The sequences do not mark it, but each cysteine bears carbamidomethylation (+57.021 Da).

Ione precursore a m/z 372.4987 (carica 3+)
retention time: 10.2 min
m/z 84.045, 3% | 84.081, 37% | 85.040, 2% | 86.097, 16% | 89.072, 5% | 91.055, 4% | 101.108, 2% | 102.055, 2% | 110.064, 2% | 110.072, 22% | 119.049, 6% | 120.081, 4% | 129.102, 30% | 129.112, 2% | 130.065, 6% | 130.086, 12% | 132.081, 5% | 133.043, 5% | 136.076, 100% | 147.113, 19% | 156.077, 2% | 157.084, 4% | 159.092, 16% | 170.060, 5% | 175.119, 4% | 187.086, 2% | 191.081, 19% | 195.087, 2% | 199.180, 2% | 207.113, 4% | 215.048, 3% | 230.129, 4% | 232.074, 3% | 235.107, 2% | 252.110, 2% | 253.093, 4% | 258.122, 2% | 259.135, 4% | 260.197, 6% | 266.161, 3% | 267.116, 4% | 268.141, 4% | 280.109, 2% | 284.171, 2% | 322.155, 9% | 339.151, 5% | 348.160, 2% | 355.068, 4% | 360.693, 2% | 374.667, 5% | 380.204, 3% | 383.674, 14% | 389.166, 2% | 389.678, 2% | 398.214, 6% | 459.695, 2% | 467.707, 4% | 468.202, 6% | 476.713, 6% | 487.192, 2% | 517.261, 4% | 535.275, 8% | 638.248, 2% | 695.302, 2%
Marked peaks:
mz,ion
147.11,y1
284.17,y2
398.21,y4
535.28,y5
268.14,y5++
695.30,y6
348.16,y6++
383.67,y7++
476.71,y8++
129.10,y1-H2O
130.09,y1-NH3
266.16,y2-H2O
380.20,y4-H2O
468.20,y8-NH3++
322.16,a2
195.09,int HG
230.13,int WA-CO
232.07,int AC
252.11,int HGG
258.12,int WA
389.17,int HGGH
84.08,Imm-K-NH3
101.11,Imm-K
110.07,Imm-H
133.04,Imm-C(cam)
136.08,Imm-Y
159.09,Imm-W
Peptide matches:
* YWACHGGHK [secure]
Elemental formula: C50H66N16O12S
Order not fixed by the main ion series: none

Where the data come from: This sample is of Homo sapiens origin. Sample details: material: peripheral blood mononuclear cell nuclear extract; treatment: none (nuclear proteome); extract: nuclear extract, FASP digest; method: label-free, SAX fractionation; fraction: SAX pH 8. Fragmentation | HCD.